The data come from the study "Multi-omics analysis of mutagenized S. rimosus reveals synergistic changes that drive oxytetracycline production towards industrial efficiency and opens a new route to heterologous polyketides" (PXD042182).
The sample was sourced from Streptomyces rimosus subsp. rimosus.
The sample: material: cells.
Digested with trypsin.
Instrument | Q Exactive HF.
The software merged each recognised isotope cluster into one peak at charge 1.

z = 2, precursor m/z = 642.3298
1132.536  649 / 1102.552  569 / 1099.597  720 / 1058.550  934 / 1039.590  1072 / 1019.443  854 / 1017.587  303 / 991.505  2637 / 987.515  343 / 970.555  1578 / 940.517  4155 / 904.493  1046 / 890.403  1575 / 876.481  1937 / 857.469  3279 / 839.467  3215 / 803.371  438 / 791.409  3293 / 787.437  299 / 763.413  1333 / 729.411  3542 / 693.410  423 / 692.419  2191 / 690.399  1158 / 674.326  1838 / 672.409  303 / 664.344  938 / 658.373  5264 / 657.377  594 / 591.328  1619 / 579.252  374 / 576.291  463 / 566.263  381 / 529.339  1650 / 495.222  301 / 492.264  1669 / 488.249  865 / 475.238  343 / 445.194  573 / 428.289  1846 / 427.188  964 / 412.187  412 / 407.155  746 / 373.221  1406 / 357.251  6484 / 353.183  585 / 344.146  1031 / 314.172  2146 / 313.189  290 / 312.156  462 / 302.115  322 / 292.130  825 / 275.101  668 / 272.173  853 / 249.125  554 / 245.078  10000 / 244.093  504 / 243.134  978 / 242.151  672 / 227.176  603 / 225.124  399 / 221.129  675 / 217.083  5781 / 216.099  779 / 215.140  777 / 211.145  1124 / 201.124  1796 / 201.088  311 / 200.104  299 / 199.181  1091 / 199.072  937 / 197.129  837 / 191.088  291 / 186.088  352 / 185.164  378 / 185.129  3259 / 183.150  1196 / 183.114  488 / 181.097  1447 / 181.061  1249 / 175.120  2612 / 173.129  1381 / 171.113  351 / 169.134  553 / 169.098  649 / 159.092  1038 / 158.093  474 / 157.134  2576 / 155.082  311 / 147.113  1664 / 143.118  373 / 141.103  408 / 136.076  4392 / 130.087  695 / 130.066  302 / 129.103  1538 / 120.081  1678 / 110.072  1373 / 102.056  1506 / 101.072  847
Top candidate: DEVTFYTAPIK
ID confidence: 0.99
Cleavages seen: 7 of 10
From protein: Ski2-like helicase (SRIMR7_04570, A0ABY3YTS5)
Location: 73-83
Interpreted peaks: 102.056 -> imm(E) | 120.081 -> imm(F) | 129.103 -> y1-18 | 130.087 -> y1-17 | 136.076 -> imm(Y) | 147.113 -> y1 | 217.083 -> a2 | 245.078 -> b2 | 344.146 -> b3 | 357.251 -> y3 | 412.187 -> internal-TFY | 427.188 -> b4-18 | 428.289 -> y4 | 445.194 -> b4 | 529.339 -> y5 | 839.467 -> y7 | 940.517 -> y8 | 1039.590 -> y9